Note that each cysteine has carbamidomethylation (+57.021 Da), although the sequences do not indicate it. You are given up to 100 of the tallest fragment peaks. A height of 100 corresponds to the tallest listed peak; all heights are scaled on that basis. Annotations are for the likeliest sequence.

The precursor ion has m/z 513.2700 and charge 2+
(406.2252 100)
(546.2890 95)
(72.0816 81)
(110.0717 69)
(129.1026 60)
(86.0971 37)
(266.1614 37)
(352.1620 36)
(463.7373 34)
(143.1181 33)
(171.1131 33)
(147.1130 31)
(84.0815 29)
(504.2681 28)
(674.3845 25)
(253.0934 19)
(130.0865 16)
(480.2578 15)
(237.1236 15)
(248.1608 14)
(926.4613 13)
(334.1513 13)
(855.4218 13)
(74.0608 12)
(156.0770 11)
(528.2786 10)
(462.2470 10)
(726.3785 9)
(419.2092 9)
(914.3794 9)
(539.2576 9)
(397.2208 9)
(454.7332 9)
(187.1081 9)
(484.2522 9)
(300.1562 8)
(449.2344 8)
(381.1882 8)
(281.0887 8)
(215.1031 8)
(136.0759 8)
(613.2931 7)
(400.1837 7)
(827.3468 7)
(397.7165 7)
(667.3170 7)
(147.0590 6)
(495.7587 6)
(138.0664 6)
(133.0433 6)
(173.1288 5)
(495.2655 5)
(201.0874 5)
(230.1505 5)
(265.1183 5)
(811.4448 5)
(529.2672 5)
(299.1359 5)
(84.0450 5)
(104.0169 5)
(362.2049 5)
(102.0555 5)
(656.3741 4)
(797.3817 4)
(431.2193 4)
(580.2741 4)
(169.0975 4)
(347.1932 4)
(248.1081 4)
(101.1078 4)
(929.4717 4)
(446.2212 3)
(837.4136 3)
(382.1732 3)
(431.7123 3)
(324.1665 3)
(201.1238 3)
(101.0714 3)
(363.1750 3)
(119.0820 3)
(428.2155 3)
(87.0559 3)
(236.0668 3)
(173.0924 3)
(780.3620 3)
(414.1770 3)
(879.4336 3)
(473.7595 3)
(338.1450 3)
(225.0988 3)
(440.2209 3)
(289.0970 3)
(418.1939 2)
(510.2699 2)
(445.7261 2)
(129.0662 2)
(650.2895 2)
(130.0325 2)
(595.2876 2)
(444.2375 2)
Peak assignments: Imm-V at 72.0816; Imm-T at 74.0608; Imm-K-17 at 84.0815; Imm-N at 87.0559; Imm-K at 101.1078; Imm-H at 110.0717; y1-18 at 129.1026; y1-17 at 130.0865; y1 at 147.1130; a2 at 187.1081; b2 at 215.1031; int DH-28 at 225.0988; y2-18 at 230.1505; y2 at 248.1608; int DH at 253.0934; int HK at 266.1614; int PSN at 299.1359; a3 at 324.1665; b3-18 at 334.1513; b3 at 352.1620; y3 at 362.2049; int DHK at 381.1882; y7-18(2+) at 397.2208; y7-17(2+) at 397.7165; int PSNT at 400.1837; y7(2+) at 406.2252; b8(2+) at 440.2209; y4 at 449.2344; y8-18(2+) at 454.7332; b4-18 at 462.2470; y8(2+) at 463.7373; b4 at 480.2578; p-18(2+) at 504.2681; y5-18 at 528.2786; y5-17 at 529.2672; y5 at 546.2890; y6-18 at 656.3741; y6 at 674.3845; y7 at 811.4448; b8 at 879.4336
Top hit: VDHKPSNTK - high, 99%
Mods: none | Molecular formula: C43H72N14O15 | Explained intensity: 68% | Precursor neutral mass: 1024.525 Da

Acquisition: The sample originates from Homo sapiens. Conditions of this sample: material: serum antibodies; clinical group: pemphigus; extract: desmoglein affinity-purified (bound) fraction; method: LC-MS/MS, Q Exactive Plus. Fragmented using HCD.